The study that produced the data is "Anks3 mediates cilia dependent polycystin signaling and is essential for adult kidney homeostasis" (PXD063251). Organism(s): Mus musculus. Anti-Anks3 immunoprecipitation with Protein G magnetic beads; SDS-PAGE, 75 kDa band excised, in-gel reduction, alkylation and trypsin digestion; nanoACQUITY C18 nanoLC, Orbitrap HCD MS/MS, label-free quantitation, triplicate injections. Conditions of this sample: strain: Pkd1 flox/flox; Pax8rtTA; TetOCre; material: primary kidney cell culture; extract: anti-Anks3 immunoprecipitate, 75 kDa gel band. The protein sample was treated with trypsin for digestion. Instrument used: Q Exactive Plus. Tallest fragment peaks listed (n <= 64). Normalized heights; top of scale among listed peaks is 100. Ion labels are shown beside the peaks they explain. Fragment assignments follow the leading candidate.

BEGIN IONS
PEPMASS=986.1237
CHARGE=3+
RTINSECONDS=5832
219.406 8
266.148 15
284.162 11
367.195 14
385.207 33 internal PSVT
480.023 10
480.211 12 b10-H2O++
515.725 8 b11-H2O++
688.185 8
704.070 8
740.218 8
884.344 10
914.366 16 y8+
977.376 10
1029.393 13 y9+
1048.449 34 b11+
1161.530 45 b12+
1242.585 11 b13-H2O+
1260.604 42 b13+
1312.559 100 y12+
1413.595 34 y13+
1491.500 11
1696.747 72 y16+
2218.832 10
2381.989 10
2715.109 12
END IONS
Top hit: NKDSASDTASAIVPSVTPSVDSDDESFSK (confidence 90%)
Formula: C122H194N32O53 | Calculated mass: 2955.3469 Da | Source protein: Rab11 family-interacting protein 1 (Rab11fip1, Q9D620) | Species: Mus musculus | Residues the ladder does not order: N1-A11, P14-V16, P18-V20, S22-K29